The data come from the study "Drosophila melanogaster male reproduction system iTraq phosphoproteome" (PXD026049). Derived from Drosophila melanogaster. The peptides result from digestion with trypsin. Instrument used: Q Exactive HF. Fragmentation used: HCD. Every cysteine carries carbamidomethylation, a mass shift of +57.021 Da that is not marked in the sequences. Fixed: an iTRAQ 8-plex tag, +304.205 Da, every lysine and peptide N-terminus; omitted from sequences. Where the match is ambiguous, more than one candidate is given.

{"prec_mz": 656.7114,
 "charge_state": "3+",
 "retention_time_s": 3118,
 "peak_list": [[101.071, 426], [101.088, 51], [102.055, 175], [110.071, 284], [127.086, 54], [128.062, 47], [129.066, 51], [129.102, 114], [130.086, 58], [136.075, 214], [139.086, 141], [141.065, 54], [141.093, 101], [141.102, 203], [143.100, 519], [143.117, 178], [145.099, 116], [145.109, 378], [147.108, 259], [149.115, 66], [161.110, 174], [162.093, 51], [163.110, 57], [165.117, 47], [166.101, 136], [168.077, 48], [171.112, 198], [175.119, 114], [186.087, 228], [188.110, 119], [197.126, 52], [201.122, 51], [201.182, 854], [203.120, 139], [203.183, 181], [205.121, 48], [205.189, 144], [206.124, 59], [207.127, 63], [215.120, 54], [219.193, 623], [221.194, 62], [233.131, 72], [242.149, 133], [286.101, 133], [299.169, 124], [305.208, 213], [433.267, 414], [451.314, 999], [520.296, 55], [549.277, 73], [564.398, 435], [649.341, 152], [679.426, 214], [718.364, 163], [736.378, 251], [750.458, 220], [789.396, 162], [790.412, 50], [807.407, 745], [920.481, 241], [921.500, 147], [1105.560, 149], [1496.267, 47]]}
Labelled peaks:
- 451.314: y1 +K
- 564.398: y2 +I
- 679.426: y3 +D
- 750.458: y4 +A
- 433.267: b1 +Q
- 520.296: b2 +S
- 649.341: b3 +E
- 736.378: b4 +S
- 807.407: b5 +A
- 920.481: b6 +I
- 1105.560: b8 +QG
- 718.364: b4-H2O
- 789.396: b5-H2O
- 242.149: internal GLA
- 299.169: internal IQG
- 101.071: Imm-Q
- 102.055: Imm-E
- 305.208: intact tag
Match: QSESAIQGLADIK, firm, 99%
Formula: C71[13C]14H146N22[15N]2O28
Precursor error: -1.3 ppm
Intensity explained: 43%
Cleavages seen: 11 of 12
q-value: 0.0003
Species: Drosophila melanogaster
Observed mass: 1967.112 Da